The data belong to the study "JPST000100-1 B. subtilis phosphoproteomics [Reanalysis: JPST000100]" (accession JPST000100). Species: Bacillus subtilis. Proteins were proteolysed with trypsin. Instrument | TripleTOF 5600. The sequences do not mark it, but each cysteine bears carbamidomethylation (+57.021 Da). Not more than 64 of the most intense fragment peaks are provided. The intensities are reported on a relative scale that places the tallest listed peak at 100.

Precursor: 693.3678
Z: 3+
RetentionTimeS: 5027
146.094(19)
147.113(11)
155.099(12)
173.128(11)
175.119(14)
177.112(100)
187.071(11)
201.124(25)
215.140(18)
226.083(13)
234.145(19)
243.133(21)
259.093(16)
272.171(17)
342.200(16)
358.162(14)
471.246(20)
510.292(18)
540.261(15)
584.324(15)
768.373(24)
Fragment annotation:
| m/z | ion |
|---|---|
| 147.113 | y1 +K |
| 234.145 | y2 +S |
| 510.292 | y4 +YI |
| 768.373 | y6 +EE |
| 243.133 | b2 +IE |
| 471.246 | b4 +ID |
| 584.324 | b5 +L |
| 215.140 | a2 |
| 342.200 | internal-IDL |
| 358.162 | internal-EID |
Potential peptides:
1. IEIDLISIANEVEEYISK | good
Molecular formula: C93H152N20O33 | Monoisotopic mass: 2077.0831 Da | Precursor mass error: -0.7 ppm | Explained intensity: 41% | Cleavages seen: 7 of 17 | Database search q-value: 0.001 | Protein match: 4-hydroxy-3-methylbut-2-en-1-yl diphosphate synthase (flavodoxin) (ispG, P54482) | Residues: 276-293 | Protein's organism: Bacillus subtilis | Precursor neutral mass: 2077.082 Da | Residues the ladder does not order: I1-E2, I3-D4, I6-V12, Y15-I16